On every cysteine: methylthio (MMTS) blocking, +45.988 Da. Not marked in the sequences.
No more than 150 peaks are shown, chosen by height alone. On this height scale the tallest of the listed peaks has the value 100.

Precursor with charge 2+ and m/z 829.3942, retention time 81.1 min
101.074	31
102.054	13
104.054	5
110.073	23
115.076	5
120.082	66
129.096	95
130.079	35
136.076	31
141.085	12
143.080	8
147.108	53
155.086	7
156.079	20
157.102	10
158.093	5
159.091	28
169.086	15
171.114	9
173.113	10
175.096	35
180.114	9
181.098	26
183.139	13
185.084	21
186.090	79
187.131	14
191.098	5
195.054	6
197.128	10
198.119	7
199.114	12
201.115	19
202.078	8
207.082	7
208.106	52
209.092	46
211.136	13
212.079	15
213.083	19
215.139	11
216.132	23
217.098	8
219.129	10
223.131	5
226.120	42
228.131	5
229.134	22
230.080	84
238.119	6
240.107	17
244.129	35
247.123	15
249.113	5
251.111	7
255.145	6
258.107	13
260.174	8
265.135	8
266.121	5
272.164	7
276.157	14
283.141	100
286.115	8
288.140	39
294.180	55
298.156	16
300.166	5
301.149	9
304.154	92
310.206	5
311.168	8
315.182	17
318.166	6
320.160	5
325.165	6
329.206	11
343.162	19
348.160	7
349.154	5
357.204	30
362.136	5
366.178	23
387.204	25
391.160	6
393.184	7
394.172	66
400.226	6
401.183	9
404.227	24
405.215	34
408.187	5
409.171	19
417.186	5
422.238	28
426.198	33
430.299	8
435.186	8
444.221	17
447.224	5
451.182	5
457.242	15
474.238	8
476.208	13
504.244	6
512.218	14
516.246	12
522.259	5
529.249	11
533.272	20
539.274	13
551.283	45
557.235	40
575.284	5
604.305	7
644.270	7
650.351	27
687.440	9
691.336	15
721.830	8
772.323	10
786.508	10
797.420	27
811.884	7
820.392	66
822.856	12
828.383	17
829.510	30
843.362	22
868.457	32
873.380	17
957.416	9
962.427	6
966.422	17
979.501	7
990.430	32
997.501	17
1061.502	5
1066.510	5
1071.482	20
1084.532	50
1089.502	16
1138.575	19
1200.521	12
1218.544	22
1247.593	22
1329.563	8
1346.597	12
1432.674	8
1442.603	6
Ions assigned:
m/z 294.180: y2+
m/z 422.238: y3+
m/z 551.283: y4+
m/z 650.351: y5+
m/z 797.420: y6+
m/z 868.457: y7+
m/z 997.501: y8+
m/z 1084.532: y9+
m/z 1247.593: y10+
m/z 1432.674: y12+
m/z 226.120: b2+
m/z 283.141: b3+
m/z 404.227: y3-H2O+
m/z 405.215: y3-NH3+
m/z 533.272: y4-H2O+
m/z 208.106: b2-H2O+
m/z 209.092: b2-NH3+
m/z 393.184: b4-H2O+
m/z 394.172: b4-NH3+
m/z 557.235: b5-NH3+
m/z 644.270: b6-NH3+
m/z 772.323: b7-H2O+
m/z 843.362: b8-H2O+
m/z 990.430: b9-H2O+
m/z 1089.502: b10-H2O+
m/z 1218.544: b11-H2O+
m/z 1346.597: b12-H2O+
m/z 255.145: a3+
m/z 820.392: precursor-H2O++
m/z 435.186: int. SEAF
m/z 447.224: int. EAFV
m/z 451.182: int. YSEA
m/z 504.244: int. FVEQ
m/z 102.054: imm. E
m/z 120.082: imm. F
m/z 136.076: imm. Y
Putative peptide: QPGQYSEAFVEQFK
Certainty: high, 99%
Alternatives: none
Elemental formula: C76H108N18O24; Calculated monoisotopic mass: 1656.7784 Da; Mass error: -2.7 ppm; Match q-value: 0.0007; Source protein: CBM20 domain-containing protein (KY290_038566, A0ABQ7U0J2); Location: 424-437; Taxon: Solanum tuberosum; Stretches of unproven order: Q1-P2, F13-K14

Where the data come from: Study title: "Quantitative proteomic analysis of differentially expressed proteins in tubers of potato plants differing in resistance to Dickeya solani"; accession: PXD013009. Sample species: Solanum tuberosum. Enzyme used for proteolysis: trypsin. MS instrument: Q Exactive.